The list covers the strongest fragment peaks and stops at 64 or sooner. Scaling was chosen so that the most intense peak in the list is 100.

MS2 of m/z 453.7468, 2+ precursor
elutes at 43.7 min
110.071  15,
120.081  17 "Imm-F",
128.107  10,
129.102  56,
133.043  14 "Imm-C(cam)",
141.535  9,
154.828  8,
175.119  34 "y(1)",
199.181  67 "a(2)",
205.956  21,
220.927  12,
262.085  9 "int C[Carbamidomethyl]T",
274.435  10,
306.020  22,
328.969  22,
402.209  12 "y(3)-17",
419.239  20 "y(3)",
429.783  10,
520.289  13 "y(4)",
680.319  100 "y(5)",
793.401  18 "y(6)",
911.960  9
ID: LLC[Carbamidomethyl]TPFR
Match probability: 99%
Monoisotopic mass: 905.4793 Da
Precursor error: -0.3 ppm
Cleavages seen: 5 of 6
Protein match: Huntingtin (HTT, P42858)
Protein's organism: Homo sapiens
Precursor neutral mass: 905.479 Da
Order not fixed by the main ion series: P5-F6

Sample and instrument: Derived from Homo sapiens. Recorded for this sample: run type: fraction series; material: kidney cortex biopsy, pooled; fraction: gel slice 03. The proteins were cleaved with trypsin. For these measurements the instrument was Q Exactive HF.